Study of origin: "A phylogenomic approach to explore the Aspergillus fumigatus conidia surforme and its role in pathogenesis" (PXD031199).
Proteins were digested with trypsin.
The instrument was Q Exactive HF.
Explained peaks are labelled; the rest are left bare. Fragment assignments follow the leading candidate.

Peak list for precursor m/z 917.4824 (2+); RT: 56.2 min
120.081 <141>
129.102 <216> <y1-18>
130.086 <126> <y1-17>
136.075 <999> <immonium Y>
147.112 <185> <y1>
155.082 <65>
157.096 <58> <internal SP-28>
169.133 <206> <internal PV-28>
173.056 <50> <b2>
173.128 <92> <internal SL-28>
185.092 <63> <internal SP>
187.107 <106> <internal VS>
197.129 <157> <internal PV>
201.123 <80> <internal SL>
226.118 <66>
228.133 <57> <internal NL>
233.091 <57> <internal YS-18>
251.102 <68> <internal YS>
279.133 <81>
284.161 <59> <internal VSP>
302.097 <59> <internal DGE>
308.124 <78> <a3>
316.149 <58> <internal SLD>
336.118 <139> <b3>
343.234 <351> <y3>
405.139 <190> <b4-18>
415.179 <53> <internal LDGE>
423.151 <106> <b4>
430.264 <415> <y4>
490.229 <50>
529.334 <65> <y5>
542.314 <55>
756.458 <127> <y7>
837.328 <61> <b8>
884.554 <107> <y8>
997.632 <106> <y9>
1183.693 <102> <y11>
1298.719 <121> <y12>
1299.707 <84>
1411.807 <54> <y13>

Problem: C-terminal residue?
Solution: Lysine (K).

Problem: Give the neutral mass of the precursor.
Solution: 1832.950 Da, i.e. (m/z − 1.00728) × 2.

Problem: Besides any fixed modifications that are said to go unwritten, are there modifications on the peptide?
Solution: Yes, modified as follows: deamidation on N1.

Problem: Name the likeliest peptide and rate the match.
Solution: N[+0.9840]GYSLDGELKNLVSPVK (0.98)

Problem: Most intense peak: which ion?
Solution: Peak m/z 136.075 -> immonium Y: the immonium ion of tyrosine.

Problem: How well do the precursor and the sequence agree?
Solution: Calc. m/z 917.4833, error -1.0 ppm.

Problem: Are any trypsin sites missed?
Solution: The missed-cleavage count is 1, with no cut after K10.